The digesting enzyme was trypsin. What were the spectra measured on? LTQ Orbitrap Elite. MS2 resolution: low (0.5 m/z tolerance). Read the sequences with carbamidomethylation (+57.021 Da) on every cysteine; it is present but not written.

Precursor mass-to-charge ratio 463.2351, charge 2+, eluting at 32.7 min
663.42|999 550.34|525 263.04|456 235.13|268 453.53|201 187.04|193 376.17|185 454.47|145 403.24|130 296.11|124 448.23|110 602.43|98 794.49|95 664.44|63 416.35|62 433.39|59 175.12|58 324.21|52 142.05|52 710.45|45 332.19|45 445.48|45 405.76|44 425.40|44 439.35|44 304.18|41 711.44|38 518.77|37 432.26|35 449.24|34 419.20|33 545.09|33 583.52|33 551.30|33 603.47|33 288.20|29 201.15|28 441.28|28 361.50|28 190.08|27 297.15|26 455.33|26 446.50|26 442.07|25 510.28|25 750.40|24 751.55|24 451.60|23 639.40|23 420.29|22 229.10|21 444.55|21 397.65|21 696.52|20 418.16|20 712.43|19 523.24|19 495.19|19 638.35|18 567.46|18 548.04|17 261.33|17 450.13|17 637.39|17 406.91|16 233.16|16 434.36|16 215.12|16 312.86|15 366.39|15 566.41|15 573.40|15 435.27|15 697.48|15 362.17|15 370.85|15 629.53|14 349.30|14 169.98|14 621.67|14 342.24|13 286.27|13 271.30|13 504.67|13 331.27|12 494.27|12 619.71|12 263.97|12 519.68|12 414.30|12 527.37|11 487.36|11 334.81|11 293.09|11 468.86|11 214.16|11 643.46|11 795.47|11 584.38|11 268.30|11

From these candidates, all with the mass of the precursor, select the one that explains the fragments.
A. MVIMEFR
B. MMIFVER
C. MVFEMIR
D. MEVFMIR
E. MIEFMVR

B
Ion types: b and y; matched: 5 for A, 12 for B, 8 for C, 9 for D and 4 for E.

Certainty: 99%
Fragment ions: 175.12 -> y1 +R, 304.18 -> y2 +E, 403.24 -> y3 +V, 550.34 -> y4 +F, 663.42 -> y5 +I, 332.19 -> y5 2+, 794.49 -> y6 +M, 263.04 -> b2 +MM, 376.17 -> b3 +I, 235.13 -> a2, 551.30 -> y4 isotope, 664.44 -> y5 isotope, 795.47 -> y6 isotope